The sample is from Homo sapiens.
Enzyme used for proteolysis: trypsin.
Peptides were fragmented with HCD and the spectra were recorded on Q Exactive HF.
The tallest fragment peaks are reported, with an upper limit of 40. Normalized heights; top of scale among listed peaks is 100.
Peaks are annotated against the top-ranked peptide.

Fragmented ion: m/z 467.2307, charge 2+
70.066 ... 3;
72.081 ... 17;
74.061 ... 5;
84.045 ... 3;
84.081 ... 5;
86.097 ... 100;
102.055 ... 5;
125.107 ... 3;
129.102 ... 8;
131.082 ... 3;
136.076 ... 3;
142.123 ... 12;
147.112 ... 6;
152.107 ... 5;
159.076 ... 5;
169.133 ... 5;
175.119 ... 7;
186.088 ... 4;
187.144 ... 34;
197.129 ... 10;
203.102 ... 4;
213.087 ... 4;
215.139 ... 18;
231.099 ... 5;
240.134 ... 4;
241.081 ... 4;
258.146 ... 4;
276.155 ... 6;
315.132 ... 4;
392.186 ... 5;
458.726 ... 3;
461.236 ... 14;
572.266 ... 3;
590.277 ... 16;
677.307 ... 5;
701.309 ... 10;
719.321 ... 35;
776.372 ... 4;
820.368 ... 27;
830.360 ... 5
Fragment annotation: 147.11: y1 +K, 276.16: y2 +E, 461.24: y4 +GQ, 590.28: y5 +E, 719.32: y6 +E, 820.37: y7 +T, 215.14: b2 +LT, 129.10: y1-18, 258.15: y2-18, 572.27: y5-18, 701.31: y6-18, 197.13: b2-18, 187.14: a2, 186.09: internal GQ, 203.10: internal TE-28, 213.09: internal TE-18, 231.10: internal TE, 315.13: internal EGQ, 74.06: immonium T, 84.05: immonium E-18, 84.08: immonium K-17, 86.10: immonium L/I, 102.06: immonium E
Best hit: LTEEGQEK [99%]
Modifications: none
Molecular formula: C38H64N10O17
Theoretical neutral mass: 932.4451 Da
Share of listed intensity explained: 78%
Bond coverage: 6 of 7
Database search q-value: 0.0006
Protein's organism: Homo sapiens
Residues the ladder does not order: G5-Q6